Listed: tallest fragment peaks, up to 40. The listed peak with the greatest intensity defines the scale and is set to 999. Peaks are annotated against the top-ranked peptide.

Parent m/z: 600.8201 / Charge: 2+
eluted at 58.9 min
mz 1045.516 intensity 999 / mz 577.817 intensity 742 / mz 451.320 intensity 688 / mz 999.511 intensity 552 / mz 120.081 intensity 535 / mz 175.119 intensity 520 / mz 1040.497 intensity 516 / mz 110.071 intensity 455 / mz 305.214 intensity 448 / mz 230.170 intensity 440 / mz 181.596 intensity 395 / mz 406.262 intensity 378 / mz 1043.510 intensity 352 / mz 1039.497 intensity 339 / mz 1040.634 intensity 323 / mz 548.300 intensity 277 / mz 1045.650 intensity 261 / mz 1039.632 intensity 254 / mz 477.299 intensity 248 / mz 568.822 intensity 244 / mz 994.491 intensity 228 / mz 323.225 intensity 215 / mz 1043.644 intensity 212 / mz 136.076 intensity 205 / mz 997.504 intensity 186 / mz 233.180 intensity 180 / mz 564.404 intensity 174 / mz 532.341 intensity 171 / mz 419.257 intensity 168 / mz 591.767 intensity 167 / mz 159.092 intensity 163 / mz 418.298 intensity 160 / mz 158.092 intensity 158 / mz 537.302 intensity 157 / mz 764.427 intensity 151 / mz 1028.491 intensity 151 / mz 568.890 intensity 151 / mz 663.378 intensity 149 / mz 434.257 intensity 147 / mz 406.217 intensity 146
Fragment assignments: {"y1": 175.119, "b1": 406.262, "b2": 477.299, "b3": 663.378, "b4": 764.427, "y1-NH3": 158.092, "imm. F": 120.081, "imm. W": 159.092, "intact tag": 305.214}
Matches:
1. [+304.2071]-TAWTFS[+27.9949]R (85%)
PTMs: a TMTpro tag on the N-terminus and formylation on S6
Chemical formula: C49[13C]7H82N12[15N]2O15
Monoisotopic mass: 1199.6260 Da
Matched intensity: 22%
Bond coverage: 5 of 6
Protein match: Lactoylglutathione lyase (Glo1, Q9CPU0)
Protein positions: 89-95
Protein's organism: Mus musculus
Observed mass: 1199.626 Da

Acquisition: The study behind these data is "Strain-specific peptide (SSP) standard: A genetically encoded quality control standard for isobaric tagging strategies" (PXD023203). Organism(s): Mus musculus. Sample conditions: material: liver; mixed channels: liver from 8 mouse strains (129S1/SvImJ, A/J, C57BL/6J, CAST/EiJ, NOD/ShiLtJ, NZO/HlLtJ, PWK/PhJ, WSB/EiJ). The protein sample was treated with trypsin for digestion. Setup: Orbitrap Eclipse, HCD.